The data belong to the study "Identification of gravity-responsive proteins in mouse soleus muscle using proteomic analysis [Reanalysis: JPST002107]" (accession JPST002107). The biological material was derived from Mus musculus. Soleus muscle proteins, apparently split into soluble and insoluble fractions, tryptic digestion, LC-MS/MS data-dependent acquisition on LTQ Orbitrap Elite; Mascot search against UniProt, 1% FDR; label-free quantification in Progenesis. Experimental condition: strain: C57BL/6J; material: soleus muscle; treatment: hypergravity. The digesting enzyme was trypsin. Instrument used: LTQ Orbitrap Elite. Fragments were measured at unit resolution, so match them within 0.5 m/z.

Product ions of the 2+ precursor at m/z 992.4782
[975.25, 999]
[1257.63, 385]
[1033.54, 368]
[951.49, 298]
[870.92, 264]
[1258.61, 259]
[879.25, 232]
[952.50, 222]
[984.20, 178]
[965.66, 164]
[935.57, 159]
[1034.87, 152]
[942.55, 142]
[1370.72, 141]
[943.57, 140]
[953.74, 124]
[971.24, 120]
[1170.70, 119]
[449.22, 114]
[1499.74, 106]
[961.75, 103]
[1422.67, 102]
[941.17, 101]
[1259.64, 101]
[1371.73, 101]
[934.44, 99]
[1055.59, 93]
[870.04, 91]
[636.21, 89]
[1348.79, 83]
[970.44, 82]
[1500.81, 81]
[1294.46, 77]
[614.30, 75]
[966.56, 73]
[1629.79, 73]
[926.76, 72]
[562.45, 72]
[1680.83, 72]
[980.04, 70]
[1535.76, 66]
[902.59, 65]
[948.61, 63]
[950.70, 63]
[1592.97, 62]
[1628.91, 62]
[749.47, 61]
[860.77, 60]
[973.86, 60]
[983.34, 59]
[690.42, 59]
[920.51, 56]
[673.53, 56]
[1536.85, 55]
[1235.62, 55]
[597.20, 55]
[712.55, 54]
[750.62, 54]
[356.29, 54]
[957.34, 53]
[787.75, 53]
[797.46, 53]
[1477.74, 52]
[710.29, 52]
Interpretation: NLQEEISDLTEQLGSTGK with a sodium ion in place of a proton (+21.982 Da) (unlocalised) (0.90)
Species: Mus musculus
Observed mass: 1982.942 Da
Fragment ions:
ion	m/z
b3+	356.29
y5+	449.22
y6+	562.45
b5+	636.21
y7+	690.42
b6+	749.47
y16-H2O++	870.04
y16++	879.25
y9-H2O+	902.59
y9+	920.51
b8-NH3+	934.44
y17++	935.57
b8+	951.49
b8+ 13C	952.50
y10+	1033.54
y12+	1235.62
b11+	1294.46
y13+	1348.79
b12+	1422.67
y14+	1477.74
b13+	1535.76
b13+ 13C	1536.85
b14+	1592.97
y15+	1628.91
y15+ 13C	1629.79